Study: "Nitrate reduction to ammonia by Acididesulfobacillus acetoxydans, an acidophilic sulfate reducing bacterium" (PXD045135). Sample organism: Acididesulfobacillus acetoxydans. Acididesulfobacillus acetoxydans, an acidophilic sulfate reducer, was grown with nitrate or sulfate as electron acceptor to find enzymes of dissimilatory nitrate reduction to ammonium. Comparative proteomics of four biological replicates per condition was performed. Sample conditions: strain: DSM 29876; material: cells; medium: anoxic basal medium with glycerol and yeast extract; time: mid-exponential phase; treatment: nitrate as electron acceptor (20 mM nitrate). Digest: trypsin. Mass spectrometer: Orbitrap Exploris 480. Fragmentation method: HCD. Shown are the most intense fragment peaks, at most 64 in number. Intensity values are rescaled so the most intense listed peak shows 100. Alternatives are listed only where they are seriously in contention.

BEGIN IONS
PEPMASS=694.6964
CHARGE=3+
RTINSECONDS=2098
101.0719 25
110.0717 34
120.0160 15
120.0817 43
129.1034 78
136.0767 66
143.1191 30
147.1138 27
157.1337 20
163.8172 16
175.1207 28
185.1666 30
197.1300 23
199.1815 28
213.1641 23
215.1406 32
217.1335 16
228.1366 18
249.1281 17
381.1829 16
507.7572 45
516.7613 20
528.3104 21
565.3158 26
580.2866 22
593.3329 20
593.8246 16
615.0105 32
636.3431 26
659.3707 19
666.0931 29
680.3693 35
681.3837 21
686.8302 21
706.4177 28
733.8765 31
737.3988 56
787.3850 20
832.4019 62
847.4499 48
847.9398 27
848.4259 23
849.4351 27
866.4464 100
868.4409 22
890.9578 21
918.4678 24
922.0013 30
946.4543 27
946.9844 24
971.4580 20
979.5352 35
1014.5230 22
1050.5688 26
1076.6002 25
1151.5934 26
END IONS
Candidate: AGNKGFDAAVTAIETANLYR 99%
Modified residues: none
Chemical formula: C91H144N26O30
Theoretical neutral mass: 2081.0542 Da
Explained intensity: 43%
Source protein: 6,7-dimethyl-8-ribityllumazine synthase (ribH, A0A8S0WZ77)
Protein's organism: Acididesulfobacillus acetoxydans
Precursor neutral mass: 2081.067 Da
Fragment assignments: {"101.0719": "a2", "120.0817": "imm(F)", "136.0767": "imm(Y)", "175.1207": "y1", "381.1829": "b8^2", "507.7572": "b11-H2O^2", "516.7613": "b11^2", "565.3158": "y4", "636.3431": "y5", "737.3988": "y6", "832.4019": "b9", "847.4499": "y16-H2O^2", "847.9398": "y16-NH3^2", "848.4259": "y7-H2O", "866.4464": "y7", "979.5352": "y8", "1014.5230": "b11-H2O", "1050.5688": "y9", "1151.5934": "y10"}